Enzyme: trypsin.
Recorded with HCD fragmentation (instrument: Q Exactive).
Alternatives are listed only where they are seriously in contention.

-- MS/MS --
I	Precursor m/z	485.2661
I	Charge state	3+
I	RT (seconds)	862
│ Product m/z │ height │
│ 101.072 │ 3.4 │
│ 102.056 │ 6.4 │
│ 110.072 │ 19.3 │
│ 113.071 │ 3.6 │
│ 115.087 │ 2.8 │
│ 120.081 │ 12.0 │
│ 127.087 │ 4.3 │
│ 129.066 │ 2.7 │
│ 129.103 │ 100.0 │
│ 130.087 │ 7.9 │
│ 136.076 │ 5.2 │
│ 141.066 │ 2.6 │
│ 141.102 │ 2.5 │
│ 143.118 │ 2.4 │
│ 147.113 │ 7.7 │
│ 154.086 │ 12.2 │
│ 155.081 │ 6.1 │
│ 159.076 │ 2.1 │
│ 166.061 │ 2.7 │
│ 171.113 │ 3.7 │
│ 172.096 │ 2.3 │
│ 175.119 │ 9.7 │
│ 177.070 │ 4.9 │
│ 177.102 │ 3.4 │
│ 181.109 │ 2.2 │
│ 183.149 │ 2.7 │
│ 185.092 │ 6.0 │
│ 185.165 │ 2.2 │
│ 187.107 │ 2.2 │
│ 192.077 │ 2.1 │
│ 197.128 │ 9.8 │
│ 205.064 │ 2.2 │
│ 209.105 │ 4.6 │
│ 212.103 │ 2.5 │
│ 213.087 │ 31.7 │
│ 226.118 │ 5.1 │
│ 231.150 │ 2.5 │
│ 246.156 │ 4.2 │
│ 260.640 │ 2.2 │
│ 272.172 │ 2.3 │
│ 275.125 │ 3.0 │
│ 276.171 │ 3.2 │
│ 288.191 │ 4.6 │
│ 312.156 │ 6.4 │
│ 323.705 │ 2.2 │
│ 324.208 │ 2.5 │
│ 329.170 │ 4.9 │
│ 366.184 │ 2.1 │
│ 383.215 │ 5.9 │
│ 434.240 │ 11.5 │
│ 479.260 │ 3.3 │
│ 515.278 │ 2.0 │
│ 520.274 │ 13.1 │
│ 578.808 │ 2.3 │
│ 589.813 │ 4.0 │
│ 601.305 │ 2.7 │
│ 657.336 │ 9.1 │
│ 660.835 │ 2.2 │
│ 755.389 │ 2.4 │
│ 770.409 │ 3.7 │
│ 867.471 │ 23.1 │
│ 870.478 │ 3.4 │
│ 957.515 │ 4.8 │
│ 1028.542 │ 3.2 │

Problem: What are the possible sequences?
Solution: FKPDVPLHHHAR (99%)

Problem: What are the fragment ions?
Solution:
| m/z | ion |
|---|---|
| 110.072 | imm. H |
| 120.081 | imm. F |
| 175.119 | y1 |
| 246.156 | y2 |
| 260.640 | y4^2+ |
| 276.171 | b2 |
| 312.156 | int(PDV) |
| 329.170 | y5^2+ |
| 383.215 | y3 |
| 434.240 | y7^2+ |
| 479.260 | precursor-18^3+ |
| 520.274 | y4 |
| 589.813 | y10^2+ |
| 657.336 | y5 |
| 770.409 | y6 |
| 867.471 | y7 |

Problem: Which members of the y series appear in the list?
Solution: y1, y2, y3, y4, y5, y6, y7 and y10.